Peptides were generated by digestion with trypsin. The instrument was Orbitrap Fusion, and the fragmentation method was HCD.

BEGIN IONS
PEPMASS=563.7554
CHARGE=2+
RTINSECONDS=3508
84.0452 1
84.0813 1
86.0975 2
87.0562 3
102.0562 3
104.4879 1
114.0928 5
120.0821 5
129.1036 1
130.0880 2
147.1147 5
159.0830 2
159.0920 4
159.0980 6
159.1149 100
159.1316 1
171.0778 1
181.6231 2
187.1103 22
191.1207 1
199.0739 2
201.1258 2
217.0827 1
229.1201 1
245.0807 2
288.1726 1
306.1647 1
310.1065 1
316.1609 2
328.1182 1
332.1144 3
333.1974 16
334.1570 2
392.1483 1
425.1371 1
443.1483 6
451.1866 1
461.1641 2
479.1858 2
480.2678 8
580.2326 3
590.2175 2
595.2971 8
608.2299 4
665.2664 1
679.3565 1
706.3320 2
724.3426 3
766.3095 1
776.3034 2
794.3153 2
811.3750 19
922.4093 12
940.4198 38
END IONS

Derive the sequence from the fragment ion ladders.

The 2+ precursor ion, m/z 563.7554, has neutral mass 1125.496 Da.

The y series is read from the C-terminus and starts from water plus a proton (19.018):
y1 147.1147: +128.0969 = K
y2 333.1974: +186.0827 = W
y3 480.2678: +147.0704 = F
y4 595.2971: +115.0293 = D
y5 724.3426: +129.0455 = E
y6 811.3750: +87.0324 = S
y7 940.4198: +129.0448 = E
Going from the last y ion to the whole peptide (MH+): 186.08 = a gap, perhaps W, or A + D, or E + G, or S + V

From these steps alone: {186.08}ESEDFWK.

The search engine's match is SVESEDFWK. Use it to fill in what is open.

The gap of 186.08 is SV, calculated 186.100.
Total: 1125.498 Da calculated, 1125.496 Da from the precursor.

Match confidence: confident, 99%
Assignments: Imm-E-H2O 84.05; Imm-K-NH3 84.08; Imm-E 102.06; Imm-F 120.08; y1-H2O 129.10; y1-NH3 130.09; y1 147.11; Imm-W 159.09; a2 159.11; b2 187.11; int. VE-CO 201.13; int. VE 229.12; int. ED 245.08; int. SED 332.11; y2 333.20; int. EDF 392.15; int. SEDF 479.19; y3 480.27; y4 595.30; y5-H2O 706.33; y5 724.34; y6 811.38; y7-H2O 922.41; y7 940.42